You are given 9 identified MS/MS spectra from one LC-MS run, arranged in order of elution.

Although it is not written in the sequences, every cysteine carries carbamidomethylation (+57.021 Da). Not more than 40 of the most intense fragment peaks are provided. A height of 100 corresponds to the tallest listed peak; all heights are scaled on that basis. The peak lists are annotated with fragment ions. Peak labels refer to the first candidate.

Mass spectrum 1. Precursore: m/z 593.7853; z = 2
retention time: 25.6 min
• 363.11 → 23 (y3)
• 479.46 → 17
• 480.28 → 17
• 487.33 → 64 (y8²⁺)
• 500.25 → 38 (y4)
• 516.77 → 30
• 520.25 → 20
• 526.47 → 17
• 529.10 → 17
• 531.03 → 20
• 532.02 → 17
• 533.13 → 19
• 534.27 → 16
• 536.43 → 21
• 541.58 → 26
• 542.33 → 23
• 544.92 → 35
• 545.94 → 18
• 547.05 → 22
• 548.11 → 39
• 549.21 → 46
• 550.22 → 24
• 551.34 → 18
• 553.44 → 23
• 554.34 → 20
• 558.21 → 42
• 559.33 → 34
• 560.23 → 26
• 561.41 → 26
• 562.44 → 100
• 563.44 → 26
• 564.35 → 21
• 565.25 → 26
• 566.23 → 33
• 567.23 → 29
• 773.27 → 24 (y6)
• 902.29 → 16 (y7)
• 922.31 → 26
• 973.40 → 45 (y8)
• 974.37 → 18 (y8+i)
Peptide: NVAECIHSTR
ID confidence: 99%
Competing matches: nothing close

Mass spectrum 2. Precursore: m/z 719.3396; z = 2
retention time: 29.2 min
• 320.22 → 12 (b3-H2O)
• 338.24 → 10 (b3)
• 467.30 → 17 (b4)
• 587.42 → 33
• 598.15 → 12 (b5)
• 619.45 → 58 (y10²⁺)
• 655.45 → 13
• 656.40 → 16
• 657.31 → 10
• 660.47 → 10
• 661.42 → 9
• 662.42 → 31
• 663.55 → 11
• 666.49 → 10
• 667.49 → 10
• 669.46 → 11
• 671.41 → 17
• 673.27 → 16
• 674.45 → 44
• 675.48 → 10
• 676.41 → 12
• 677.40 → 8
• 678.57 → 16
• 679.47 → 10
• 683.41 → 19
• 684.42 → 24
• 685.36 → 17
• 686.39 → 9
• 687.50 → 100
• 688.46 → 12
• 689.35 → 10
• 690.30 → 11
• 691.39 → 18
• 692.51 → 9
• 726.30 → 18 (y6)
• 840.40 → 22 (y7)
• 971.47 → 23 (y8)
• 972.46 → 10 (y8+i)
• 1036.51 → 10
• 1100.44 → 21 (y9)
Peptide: SLHEMNPM(ox)LGHR
ID confidence: 99%
Competing matches: nothing close

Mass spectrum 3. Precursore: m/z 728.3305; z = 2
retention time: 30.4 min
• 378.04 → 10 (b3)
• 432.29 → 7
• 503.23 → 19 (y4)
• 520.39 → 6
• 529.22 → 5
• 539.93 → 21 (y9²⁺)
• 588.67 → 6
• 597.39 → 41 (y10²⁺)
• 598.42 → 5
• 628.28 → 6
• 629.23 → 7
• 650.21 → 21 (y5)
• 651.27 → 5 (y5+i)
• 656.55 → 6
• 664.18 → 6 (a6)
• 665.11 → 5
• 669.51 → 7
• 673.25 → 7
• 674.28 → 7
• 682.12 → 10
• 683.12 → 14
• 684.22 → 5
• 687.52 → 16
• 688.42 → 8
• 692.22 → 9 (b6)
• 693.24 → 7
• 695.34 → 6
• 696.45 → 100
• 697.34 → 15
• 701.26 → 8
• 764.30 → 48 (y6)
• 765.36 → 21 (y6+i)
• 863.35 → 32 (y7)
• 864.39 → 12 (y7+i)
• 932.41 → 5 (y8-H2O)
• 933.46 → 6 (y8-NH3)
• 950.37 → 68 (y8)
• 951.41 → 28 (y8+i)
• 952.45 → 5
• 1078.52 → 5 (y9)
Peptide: M(ox)DDKSVNFAQER
ID confidence: 99%
Competing matches: nothing close

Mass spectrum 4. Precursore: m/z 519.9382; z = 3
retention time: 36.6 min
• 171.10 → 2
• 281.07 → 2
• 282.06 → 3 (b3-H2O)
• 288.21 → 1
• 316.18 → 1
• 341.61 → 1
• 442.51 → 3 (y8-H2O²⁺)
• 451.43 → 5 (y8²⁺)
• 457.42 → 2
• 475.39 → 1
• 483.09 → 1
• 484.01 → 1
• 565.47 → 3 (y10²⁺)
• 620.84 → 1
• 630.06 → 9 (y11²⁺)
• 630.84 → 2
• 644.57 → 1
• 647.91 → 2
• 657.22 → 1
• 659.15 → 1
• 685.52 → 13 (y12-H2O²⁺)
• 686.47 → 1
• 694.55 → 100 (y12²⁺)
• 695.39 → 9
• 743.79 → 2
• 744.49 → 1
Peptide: AVEELDEKESPLAK
ID confidence: 90%
Competing matches: nothing close

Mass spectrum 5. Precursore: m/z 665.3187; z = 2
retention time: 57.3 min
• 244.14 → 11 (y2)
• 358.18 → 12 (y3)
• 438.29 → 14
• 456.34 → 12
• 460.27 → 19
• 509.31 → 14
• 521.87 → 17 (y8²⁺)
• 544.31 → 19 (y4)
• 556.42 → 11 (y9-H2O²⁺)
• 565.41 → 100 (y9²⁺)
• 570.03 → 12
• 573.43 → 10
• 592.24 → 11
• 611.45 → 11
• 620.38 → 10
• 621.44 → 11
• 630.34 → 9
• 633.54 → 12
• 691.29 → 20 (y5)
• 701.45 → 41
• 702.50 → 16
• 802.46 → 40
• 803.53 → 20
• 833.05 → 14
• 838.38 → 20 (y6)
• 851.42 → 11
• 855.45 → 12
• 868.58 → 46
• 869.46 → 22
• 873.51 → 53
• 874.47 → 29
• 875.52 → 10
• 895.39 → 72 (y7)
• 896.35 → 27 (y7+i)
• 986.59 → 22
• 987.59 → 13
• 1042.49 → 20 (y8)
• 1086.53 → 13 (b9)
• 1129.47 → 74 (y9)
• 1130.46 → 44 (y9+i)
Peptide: TVSFGFM(ox)WNPK
ID confidence: 99%
Competing matches: nothing close

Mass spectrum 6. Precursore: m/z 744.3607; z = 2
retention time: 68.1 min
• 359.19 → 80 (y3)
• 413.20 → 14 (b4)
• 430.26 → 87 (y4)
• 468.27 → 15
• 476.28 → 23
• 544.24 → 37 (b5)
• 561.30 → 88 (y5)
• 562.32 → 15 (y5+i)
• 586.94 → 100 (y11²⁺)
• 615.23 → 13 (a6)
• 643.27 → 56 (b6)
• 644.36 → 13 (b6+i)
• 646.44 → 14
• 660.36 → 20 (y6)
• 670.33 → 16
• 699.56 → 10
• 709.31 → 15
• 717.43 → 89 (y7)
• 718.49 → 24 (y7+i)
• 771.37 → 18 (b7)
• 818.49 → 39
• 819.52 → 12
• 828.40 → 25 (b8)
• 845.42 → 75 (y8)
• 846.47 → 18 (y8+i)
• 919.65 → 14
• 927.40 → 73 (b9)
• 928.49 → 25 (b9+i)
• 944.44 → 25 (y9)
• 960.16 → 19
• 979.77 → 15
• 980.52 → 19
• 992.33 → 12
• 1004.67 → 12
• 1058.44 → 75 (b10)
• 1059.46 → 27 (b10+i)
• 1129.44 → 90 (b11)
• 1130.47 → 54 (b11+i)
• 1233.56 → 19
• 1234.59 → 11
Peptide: (pyro)-QGFPMVQGVMAPSR
ID confidence: 99%
Competing matches: nothing close

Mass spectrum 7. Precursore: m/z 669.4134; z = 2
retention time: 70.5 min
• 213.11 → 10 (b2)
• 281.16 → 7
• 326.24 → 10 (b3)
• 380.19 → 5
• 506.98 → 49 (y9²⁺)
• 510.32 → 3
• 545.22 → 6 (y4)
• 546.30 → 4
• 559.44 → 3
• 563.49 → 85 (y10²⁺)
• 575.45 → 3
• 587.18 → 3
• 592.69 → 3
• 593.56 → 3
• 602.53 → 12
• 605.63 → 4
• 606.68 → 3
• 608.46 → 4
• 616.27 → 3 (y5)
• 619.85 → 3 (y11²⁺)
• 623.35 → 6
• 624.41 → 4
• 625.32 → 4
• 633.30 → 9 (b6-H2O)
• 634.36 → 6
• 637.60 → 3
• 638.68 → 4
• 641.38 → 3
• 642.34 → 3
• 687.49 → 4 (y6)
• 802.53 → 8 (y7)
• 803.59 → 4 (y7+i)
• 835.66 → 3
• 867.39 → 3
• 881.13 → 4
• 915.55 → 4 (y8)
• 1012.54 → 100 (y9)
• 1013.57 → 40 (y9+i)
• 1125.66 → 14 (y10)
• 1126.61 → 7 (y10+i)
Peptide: VLLPLDAAWIVK
ID confidence: 99%
Competing matches: nothing close

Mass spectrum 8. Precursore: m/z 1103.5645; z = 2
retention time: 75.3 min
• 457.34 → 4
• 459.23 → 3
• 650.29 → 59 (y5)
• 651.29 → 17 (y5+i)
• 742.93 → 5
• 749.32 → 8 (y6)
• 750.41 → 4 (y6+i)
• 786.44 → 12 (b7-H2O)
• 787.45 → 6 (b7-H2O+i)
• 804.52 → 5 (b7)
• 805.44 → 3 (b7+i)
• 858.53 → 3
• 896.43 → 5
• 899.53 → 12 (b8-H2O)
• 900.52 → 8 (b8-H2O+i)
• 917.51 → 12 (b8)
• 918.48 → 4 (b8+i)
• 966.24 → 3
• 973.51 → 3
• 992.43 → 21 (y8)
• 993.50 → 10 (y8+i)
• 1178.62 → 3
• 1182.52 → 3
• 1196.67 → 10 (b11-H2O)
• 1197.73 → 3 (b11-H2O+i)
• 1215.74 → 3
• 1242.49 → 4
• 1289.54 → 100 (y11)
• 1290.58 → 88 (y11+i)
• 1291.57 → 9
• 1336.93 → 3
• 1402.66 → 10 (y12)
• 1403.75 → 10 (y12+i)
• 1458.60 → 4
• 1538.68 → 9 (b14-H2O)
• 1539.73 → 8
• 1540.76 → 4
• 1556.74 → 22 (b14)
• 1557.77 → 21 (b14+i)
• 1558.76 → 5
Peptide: TVLLDDFLPTVNEVPCFAR
ID confidence: 90%
Competing matches: nothing close

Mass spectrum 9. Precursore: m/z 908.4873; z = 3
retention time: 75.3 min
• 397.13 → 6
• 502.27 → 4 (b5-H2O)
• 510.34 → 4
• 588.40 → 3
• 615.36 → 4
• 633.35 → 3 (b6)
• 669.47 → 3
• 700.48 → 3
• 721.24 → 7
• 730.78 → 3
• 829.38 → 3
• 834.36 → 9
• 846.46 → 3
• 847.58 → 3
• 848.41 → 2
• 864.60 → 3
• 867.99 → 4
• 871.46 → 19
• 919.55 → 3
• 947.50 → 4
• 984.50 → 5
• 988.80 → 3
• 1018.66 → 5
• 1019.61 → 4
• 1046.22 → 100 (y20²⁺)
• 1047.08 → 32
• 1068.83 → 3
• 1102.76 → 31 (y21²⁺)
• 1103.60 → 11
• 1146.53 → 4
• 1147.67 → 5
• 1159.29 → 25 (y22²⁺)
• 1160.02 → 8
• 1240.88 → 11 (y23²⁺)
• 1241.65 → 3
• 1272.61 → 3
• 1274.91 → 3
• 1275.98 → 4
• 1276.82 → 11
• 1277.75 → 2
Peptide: TAAYLIPLVSSILSNVTPNHQGQGSR
ID confidence: 90%
Competing matches: nothing close

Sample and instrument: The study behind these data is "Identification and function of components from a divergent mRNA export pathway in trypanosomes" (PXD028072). The analysed material came from Trypanosoma cruzi Dm28c. Conditions of this sample: strain: Dm28c; treatment: pull-down bait TcSub2. Digestion: trypsin. Mass spectrometer used: LTQ Orbitrap XL ETD. Expect fragment mass errors of up to 0.5 m/z.